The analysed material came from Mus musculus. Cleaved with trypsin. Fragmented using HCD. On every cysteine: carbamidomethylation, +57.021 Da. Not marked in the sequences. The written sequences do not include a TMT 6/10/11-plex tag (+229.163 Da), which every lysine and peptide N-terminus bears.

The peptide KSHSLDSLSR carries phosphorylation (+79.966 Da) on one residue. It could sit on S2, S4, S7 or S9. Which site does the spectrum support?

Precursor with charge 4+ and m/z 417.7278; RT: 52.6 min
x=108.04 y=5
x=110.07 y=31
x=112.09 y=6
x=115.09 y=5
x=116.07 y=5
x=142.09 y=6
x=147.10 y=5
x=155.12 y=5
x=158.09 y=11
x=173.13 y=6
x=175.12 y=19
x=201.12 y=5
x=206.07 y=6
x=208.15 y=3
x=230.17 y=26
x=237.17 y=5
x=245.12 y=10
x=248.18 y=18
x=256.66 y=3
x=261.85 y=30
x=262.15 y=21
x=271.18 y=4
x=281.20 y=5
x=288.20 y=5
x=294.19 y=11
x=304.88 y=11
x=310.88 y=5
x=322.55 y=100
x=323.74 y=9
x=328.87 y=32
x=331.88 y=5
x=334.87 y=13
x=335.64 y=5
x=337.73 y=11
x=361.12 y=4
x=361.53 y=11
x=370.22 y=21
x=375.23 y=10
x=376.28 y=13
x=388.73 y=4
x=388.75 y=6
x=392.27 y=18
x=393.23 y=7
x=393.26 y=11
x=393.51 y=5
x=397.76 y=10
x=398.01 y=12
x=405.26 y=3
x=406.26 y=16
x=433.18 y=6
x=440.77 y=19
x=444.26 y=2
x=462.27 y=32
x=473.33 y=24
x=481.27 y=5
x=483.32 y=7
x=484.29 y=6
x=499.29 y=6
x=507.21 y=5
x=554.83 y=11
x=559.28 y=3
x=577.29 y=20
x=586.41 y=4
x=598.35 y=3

The ions b3(3+) at 271.18, b2(2+) at 337.73 and b3(2+) at 406.26 fit S4 and not S2. The signal assigned to y4 at 462.27 and y5 at 577.29 is compatible with S4 and not with S7. Take y2 at 262.15, y4 at 462.27 and y5 at 577.29: this evidence fits S4 and not S9. The site is S4, that is, KSHS[Phospho]LDSLSR.

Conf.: fairly confident
Peak assignments: imm(H) at 110.07, imm(R-NH3) at 112.09, y1-NH3 at 158.09, y1 at 175.12, intact tag at 230.17, y2-NH3 at 245.12, y2 at 262.15, b3(3+) at 271.18, b2(2+) at 337.73, y3 at 375.23, parent-H3PO4(4+) at 393.23, b3(2+) at 406.26, b4-H3PO4(2+) at 440.77, y4-H2O at 444.26, y4 at 462.27, b6-H3PO4(2+) at 554.83, y5-H2O at 559.28, y5 at 577.29, b7-H3PO4(2+) at 598.35